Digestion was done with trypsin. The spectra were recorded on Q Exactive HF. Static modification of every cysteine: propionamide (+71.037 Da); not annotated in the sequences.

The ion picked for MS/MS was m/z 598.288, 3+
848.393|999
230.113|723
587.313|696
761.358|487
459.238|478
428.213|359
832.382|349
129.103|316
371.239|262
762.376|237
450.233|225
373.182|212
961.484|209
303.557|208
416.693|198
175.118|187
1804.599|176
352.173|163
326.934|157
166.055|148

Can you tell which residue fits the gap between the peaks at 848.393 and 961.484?
gap=113.091; residue=leucine or isoleucine (L/I); residue mass=113.084

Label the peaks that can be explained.
175.12 (y1); 352.17 (b6^2); 371.24 (y3); 373.18 (b3); 416.69 (b7^2); 587.31 (y5); 761.36 (y6); 832.38 (b7); 848.39 (y7); 961.48 (y8)

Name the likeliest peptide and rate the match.
RTDKDSEISCSEPVR
Certainty: 99%

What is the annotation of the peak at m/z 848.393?
mz=848.393; ion=y7; description=the last 7 residues (SCSEPVR), charge 1+

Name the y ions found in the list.
y1, y3, y5, y6, y7 and y8.

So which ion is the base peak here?
The ion observed at m/z 848.393 is y7. It represents the last 7 residues (SCSEPVR), charge 1+.

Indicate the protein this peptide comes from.
Epithelial cell adhesion molecule (EPCAM, Q3T0L5), residues 126 to 140.